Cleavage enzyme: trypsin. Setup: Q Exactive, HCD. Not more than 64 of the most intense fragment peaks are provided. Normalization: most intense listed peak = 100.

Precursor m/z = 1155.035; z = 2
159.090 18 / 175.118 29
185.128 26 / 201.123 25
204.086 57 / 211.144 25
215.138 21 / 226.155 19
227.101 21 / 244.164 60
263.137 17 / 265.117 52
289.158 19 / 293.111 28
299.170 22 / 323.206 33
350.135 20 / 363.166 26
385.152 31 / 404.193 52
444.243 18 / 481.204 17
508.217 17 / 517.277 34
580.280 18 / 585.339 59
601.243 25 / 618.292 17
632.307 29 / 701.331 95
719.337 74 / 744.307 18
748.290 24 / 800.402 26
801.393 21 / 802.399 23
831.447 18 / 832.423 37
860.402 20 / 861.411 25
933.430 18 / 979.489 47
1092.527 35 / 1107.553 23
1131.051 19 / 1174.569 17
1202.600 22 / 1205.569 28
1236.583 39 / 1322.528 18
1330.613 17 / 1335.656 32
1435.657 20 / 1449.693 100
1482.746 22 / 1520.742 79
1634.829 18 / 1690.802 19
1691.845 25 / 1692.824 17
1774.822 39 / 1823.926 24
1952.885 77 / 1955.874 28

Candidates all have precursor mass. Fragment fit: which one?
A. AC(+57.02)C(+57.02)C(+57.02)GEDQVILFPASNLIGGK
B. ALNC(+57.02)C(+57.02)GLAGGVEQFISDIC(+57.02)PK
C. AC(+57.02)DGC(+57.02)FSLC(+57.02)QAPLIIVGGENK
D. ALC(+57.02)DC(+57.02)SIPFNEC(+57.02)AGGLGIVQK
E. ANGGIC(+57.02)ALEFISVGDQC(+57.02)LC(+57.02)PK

The answer is B.

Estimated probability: 99%
What each peak is:
b(2) 185.128
internal IS 201.123
y(2)-18 226.155
y(2) 244.164
b(3) 299.170
y(3) 404.193
y(4) 517.277
y(5) 632.307
y(6)-18 701.331
y(6) 719.337
y(7) 832.423
y(8) 979.489
y(9) 1107.553
y(10) 1236.583
y(11) 1335.656
y(13) 1449.693
y(14) 1520.742